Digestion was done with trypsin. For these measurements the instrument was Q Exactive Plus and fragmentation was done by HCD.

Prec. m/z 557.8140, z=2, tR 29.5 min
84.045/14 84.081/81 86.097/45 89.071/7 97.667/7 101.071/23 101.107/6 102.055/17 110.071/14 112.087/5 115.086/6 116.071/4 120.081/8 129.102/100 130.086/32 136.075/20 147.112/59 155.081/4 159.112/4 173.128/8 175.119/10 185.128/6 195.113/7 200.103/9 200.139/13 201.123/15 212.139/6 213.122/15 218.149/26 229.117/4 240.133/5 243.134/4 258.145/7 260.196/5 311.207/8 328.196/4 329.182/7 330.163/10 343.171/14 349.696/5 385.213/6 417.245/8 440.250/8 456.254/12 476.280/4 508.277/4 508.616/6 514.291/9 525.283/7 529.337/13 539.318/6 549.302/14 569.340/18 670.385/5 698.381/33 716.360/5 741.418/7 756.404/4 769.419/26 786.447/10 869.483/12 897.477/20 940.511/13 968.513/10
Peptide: RAN[Deamidated]ILEAQAK
Match confidence: confident, 98%
Alternatives: none
PTMs: deamidation on N3 | Elemental formula: C47H83N15O16 | Calculated mass: 1113.6142 Da | Bond coverage: 7 of 9
Peaks accounted for: 147.11 y1; 218.15 y2; 417.25 y4; 343.17 b3; 456.25 b4; 569.34 b5; 698.38 b6; 349.70 b6++; 769.42 b7; 385.21 b7++; 897.48 b8; 968.51 b9; 129.10 y1-H2O; 130.09 y1-NH3; 200.14 y2-H2O; 201.12 y2-NH3; 328.20 y3-H2O; 329.18 y3-NH3; 940.51 y9-H2O; 670.39 a6; 741.42 a7; 869.48 a8; 549.30 precursor-NH3++; 200.10 int. AQ; 229.12 int. N[Deamidated]I; 243.13 int. LE; 84.05 immonium E-H2O; 84.08 immonium K-NH3; 86.10 immonium L/I; 101.07 immonium Q; 101.11 immonium K; 102.06 immonium E; 112.09 immonium R-NH3